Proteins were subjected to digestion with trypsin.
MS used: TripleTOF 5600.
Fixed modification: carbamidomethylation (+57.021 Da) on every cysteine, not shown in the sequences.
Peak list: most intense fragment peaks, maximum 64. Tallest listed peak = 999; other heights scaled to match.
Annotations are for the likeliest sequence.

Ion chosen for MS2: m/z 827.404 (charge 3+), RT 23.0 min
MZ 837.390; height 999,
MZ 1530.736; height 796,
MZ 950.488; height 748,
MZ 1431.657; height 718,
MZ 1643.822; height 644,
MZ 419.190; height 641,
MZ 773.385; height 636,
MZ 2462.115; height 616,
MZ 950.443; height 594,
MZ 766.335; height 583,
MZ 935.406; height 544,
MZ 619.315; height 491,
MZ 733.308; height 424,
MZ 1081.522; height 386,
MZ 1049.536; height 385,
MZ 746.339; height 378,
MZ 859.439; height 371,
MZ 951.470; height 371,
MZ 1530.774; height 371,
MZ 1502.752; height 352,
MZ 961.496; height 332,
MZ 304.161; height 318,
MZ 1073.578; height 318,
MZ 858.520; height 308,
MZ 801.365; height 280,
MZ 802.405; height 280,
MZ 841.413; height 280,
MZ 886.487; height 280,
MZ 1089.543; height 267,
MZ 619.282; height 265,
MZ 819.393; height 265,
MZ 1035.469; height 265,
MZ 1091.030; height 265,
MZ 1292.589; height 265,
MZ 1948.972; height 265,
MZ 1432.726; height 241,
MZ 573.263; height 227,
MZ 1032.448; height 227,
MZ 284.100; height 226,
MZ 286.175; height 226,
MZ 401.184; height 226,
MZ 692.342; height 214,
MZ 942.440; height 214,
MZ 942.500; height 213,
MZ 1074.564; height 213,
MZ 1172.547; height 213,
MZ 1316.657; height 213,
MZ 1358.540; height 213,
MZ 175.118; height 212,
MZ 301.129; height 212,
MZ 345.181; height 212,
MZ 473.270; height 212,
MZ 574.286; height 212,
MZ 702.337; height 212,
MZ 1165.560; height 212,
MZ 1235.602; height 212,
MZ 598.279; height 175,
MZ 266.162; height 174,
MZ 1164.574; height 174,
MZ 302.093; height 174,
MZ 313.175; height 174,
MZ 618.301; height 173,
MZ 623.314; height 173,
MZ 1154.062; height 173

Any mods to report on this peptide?
Yes, this peptide has oxidation on M18.

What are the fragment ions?
175.118: y1 +R, 304.161: y2 +E, 419.190: y3 +D, 619.315: y5 +SI, 766.335: y6 +M[+15.9949], 837.390: y7 +A, 950.443: y8 +L, 1049.536: y9 +V, 1164.574: y10 +D, 1235.602: y11 +A, 618.301: y11²⁺, 1292.589: y12 +G, 301.129: b2 +YH, 746.339: b7, 859.439: b8 +I, 1073.578: b10 +TL, 623.314: b12²⁺ +DG, 1316.657: b13 +A, 1431.657: b14 +D, 1530.736: b15 +V, 1643.822: b16 +L, 401.184: y3-H2O, 1081.522: y21-H2O²⁺, 841.413: b8-H2O, 1502.752: a15

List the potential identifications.
1. YHVTSGTITLDGADVLAM[+15.9949]SIDER, 99%

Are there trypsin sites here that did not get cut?
No site was missed.

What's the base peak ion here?
What appears at m/z 837.390 is y7, namely the last 7 residues (AMSIDER), charge 1+.